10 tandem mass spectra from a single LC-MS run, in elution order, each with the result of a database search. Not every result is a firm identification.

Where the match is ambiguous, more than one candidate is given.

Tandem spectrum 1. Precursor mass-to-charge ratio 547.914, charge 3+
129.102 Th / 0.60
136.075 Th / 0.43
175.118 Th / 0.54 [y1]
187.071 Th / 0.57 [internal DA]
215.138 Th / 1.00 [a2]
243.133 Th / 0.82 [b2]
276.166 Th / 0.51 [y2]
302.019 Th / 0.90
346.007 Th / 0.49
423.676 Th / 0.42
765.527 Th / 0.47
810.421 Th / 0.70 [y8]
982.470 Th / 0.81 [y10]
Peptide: LEDACQGDSGGPHVTR - probable, 90%
Theoretical neutral mass: 1640.7213 Da | Stretches of unproven order: L1-E2, D3-Q6, G7-D8, S9-V14

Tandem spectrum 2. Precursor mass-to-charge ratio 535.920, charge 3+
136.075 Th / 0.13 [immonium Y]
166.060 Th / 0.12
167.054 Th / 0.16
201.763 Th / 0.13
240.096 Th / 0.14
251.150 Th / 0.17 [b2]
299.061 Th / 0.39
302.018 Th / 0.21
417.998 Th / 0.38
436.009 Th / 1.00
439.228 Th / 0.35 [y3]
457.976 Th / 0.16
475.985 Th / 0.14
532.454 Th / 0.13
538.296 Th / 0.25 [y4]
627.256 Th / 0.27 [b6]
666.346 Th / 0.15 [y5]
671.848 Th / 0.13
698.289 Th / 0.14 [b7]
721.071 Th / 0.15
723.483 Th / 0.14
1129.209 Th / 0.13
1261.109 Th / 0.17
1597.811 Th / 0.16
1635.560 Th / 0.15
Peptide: IHSDCAANQQVTYR - probable, 90%
Theoretical neutral mass: 1604.7365 Da | Stretches of unproven order: I1-H2, S3-A6, N8-Q9, T12-R14

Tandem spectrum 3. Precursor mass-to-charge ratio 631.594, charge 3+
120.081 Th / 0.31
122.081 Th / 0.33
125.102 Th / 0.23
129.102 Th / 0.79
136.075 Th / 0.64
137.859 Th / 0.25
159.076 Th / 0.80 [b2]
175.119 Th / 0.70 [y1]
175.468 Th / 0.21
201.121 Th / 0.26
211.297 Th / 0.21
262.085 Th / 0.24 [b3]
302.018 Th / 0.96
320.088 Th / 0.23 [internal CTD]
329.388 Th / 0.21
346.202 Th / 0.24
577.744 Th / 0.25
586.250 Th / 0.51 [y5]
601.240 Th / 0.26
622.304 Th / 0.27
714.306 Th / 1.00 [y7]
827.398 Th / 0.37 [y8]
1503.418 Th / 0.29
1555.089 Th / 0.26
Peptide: TGCTDINECEIGAHNCGR - probable, 90%
Theoretical neutral mass: 1891.7611 Da | Stretches of unproven order: T1-G2, T4-E10, G12-A13, H14-G17

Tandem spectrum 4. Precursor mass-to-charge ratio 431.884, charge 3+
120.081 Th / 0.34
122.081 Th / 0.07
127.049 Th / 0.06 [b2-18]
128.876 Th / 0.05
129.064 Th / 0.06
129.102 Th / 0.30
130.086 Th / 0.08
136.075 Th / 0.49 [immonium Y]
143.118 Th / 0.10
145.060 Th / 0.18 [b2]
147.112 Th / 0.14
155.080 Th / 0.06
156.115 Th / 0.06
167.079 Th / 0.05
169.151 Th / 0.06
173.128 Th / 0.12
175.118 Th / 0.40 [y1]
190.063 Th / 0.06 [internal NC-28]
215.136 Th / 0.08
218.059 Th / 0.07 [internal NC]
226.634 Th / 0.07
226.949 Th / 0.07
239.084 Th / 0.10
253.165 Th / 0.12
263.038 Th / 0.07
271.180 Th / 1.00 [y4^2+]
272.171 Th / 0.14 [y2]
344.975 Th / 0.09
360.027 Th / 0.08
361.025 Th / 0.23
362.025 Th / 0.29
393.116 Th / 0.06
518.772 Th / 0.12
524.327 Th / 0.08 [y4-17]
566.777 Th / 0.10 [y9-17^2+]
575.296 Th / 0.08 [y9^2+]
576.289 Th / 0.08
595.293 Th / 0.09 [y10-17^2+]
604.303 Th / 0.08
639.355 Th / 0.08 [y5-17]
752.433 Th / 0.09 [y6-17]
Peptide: SGNCYLDIRPR - probable, 90%
Theoretical neutral mass: 1292.6296 Da | Stretches of unproven order: S1-G2, N3-D7, I8-R9

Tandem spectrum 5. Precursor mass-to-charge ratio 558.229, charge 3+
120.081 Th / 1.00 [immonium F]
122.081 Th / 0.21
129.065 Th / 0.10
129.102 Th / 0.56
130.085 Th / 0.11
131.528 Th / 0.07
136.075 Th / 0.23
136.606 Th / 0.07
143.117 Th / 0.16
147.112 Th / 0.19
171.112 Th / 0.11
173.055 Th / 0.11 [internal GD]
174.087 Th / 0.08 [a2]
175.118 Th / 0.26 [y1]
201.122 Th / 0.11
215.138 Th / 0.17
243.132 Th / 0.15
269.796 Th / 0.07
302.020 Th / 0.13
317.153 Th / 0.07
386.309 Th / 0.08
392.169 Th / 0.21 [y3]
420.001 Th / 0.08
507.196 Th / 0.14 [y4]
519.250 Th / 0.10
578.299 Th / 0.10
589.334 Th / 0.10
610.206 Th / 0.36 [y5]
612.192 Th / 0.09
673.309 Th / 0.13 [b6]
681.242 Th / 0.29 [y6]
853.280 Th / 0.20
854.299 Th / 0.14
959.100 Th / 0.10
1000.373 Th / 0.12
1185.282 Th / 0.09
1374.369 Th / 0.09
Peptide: NSDKDIFGDACDNCR - confident, 99%
Theoretical neutral mass: 1671.6617 Da | Stretches of unproven order: N1-I6, F7-D9, N13-C14

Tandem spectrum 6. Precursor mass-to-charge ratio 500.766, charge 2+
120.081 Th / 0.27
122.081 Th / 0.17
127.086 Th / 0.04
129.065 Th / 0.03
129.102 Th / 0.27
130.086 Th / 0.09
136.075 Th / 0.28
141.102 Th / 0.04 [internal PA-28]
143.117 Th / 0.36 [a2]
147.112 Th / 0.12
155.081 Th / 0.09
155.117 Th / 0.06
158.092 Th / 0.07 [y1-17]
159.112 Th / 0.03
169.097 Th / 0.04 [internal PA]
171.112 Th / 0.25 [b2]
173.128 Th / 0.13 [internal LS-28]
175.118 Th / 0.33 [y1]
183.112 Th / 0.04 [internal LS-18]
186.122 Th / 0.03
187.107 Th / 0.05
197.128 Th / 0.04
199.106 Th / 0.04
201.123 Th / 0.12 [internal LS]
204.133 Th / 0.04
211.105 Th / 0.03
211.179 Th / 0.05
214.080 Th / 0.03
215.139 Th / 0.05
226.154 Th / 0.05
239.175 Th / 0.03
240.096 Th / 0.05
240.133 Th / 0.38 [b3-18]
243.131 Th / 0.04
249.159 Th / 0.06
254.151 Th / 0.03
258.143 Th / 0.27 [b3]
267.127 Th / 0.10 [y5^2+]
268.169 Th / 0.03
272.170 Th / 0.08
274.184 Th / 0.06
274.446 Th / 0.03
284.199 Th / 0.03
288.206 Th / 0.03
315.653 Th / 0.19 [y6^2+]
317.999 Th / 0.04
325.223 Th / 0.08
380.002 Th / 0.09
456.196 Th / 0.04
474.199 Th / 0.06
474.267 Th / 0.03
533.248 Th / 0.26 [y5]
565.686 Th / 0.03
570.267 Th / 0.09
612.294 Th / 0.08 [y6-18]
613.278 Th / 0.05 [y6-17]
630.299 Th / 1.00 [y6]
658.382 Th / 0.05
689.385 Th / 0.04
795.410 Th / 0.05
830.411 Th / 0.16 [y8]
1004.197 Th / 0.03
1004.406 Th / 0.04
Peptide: GLSLPPACSR - confident, 98%
Theoretical neutral mass: 999.5172 Da | Stretches of unproven order: G1-L2, P6-S9

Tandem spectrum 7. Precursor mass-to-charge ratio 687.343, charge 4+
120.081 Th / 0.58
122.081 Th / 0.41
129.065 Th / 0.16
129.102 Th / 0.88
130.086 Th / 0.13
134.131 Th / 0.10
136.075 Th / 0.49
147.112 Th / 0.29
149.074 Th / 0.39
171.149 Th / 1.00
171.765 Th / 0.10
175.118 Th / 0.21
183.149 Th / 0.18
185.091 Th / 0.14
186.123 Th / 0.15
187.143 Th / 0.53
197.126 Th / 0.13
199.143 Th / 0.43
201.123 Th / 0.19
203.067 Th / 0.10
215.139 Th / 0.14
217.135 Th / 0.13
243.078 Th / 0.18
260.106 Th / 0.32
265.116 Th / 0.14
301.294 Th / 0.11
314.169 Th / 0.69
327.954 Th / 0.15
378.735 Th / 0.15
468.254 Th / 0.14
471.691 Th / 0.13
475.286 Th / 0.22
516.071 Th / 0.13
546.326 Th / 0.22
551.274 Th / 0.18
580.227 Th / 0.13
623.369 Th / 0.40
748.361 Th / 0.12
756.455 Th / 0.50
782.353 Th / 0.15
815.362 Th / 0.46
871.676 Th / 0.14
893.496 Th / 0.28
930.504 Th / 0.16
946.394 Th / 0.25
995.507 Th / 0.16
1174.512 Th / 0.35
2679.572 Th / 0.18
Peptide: none found

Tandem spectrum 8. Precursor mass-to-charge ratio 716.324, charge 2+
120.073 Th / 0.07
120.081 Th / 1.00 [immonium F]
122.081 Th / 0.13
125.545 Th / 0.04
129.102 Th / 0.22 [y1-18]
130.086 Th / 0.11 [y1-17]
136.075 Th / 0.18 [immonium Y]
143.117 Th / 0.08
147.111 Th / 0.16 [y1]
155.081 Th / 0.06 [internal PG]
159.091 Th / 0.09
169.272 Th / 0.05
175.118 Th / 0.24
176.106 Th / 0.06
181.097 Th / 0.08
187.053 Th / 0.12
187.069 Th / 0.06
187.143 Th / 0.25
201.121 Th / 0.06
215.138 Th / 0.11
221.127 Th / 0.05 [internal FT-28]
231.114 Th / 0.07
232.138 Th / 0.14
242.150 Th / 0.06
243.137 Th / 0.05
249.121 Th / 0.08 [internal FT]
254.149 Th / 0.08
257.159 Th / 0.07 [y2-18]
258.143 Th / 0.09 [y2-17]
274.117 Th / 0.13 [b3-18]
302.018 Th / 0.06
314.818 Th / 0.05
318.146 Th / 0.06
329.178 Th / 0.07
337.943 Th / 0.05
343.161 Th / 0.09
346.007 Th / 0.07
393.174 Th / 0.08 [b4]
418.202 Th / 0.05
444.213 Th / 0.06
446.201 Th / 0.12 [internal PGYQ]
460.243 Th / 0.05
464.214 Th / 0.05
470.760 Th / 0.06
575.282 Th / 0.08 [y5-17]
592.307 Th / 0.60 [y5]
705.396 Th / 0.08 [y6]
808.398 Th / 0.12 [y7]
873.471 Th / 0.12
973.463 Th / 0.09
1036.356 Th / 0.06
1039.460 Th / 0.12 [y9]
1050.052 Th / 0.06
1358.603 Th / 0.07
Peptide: GSFTCQCLPGYQK - probable, 90%
Theoretical neutral mass: 1430.6323 Da | Stretches of unproven order: G1-T4, C5-Q6, P9-Q12

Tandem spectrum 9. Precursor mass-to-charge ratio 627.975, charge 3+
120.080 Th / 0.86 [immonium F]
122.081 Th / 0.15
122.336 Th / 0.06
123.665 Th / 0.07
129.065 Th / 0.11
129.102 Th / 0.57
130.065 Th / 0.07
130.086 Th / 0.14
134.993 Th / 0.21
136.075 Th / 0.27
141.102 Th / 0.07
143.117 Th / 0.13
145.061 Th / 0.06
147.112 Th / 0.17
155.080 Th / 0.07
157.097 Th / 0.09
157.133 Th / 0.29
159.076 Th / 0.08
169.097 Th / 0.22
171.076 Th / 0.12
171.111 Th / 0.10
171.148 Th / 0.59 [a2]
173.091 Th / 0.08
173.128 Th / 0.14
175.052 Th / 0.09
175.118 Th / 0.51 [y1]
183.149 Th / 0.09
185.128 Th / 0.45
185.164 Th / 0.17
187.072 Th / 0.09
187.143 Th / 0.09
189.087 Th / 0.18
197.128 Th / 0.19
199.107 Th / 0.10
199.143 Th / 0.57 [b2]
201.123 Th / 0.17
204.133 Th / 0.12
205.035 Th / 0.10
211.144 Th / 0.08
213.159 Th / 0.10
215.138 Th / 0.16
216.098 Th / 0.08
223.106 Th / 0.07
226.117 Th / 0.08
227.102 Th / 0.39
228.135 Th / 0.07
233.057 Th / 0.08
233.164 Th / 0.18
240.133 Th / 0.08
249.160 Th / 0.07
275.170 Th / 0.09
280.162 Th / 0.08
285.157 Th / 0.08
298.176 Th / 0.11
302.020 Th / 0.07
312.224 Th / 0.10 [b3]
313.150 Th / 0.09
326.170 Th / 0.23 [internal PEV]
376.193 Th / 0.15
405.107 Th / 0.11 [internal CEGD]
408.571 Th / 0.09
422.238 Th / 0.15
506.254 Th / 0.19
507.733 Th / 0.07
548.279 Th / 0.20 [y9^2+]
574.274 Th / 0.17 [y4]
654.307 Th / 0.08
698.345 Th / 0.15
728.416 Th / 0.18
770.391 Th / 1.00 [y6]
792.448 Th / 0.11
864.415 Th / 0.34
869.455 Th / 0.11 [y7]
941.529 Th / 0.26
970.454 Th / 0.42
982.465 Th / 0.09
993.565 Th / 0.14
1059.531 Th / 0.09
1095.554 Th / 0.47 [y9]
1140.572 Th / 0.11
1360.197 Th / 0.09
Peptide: VVIACEGDPEVPVHFDR - probable, 90%
Theoretical neutral mass: 1880.9091 Da | Stretches of unproven order: A4-D8, P9-E10, P12-V13, H14-D16

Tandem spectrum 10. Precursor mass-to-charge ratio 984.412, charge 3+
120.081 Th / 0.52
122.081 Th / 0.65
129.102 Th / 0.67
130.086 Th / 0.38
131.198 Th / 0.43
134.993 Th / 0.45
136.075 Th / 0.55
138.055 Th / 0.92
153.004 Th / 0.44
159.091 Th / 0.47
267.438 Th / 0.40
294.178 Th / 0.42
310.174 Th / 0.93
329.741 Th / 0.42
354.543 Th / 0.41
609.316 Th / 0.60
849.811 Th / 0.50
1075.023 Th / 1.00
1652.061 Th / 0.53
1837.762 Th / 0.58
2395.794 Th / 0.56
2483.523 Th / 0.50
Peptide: none found

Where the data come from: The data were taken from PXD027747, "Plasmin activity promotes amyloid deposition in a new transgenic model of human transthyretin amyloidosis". Derived from Mus musculus. Peptides were generated by digestion with trypsin. Setup: Q Exactive, HCD.